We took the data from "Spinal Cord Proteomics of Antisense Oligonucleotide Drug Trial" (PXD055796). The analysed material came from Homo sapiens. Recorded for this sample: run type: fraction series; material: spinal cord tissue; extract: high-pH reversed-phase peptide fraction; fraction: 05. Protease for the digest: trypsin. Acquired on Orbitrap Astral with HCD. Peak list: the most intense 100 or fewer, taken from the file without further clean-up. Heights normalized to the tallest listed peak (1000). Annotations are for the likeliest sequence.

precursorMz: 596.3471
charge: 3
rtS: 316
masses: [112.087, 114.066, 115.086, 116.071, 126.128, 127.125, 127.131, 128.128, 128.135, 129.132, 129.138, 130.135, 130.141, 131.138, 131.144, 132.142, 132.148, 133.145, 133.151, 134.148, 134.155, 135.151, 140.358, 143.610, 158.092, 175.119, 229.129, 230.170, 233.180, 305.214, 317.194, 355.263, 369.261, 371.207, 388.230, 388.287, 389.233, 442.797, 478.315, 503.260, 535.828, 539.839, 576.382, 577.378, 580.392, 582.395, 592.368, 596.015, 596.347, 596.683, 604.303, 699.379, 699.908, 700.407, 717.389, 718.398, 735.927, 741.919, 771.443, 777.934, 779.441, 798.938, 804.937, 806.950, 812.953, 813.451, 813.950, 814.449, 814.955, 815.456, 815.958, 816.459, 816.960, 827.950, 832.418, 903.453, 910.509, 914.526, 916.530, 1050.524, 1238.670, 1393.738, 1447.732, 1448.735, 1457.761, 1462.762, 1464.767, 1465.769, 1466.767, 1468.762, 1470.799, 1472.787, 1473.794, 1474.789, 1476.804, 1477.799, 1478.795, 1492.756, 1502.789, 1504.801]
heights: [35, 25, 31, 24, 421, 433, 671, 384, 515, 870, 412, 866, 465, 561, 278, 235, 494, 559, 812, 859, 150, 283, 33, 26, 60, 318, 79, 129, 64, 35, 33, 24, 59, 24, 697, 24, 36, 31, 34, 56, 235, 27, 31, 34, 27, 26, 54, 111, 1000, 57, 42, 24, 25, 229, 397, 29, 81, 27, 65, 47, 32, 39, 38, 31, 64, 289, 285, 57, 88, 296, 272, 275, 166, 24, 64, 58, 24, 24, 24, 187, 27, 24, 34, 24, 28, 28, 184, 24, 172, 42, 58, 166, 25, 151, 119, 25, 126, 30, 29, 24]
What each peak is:
| m/z | ion |
|---|---|
| 596.347 | precursor³⁺ |
| 129.132 | tag reporter |
| 130.135 | tag reporter |
| 134.148 | tag reporter |
| 133.151 | tag reporter |
| 388.230 | y4 |
| 127.131 | tag reporter |
| 131.138 | tag reporter |
| 133.145 | tag reporter |
| 128.135 | tag reporter |
| 132.148 | tag reporter |
| 130.141 | tag reporter |
| 127.125 | tag reporter |
| 126.128 | tag reporter |
| 129.138 | tag reporter |
| 717.389 | y7 |
| 128.128 | tag reporter |
| 175.119 | y1 |
| 135.151 | tag reporter |
| 131.144 | tag reporter |
| 535.828 | b4²⁺ |
| 132.142 | tag reporter |
| 700.407 | b7²⁺ |
| 1050.524 | y10 |
| 134.155 | tag reporter |
| 735.927 | b8²⁺ |
| 229.129 | y2-NH3 |
| 771.443 | b9²⁺ |
| 832.418 | y8 |
| 158.092 | y1-NH3 |
| 369.261 | b1²⁺ |
| 903.453 | y9 |
| 596.683 | precursor³⁺+i |
| 503.260 | y5 |
| 592.368 | b5²⁺ |
| 604.303 | y6 |
| 389.233 | y4+i |
| 305.214 | whole tag |
| 112.087 | imm R-NH3 |
| 478.315 | b3²⁺ |
| 317.194 | y3 |
| 442.797 | b2²⁺ |
| 718.398 | y7+i |
| 371.207 | y4-NH3 |
| 699.379 | y7-H2O |
Candidates:
1. (+304.21)-K(+304.21)FADLTDAAAR, 0.99
Chemical formula: C67[13C]14H133N17[15N]4O23
Calculated mass: 1786.0234 Da
Matched intensity: 76%
Taxon: Homo sapiens
Neutral mass: 1786.019 Da
Order not fixed by the main ion series: none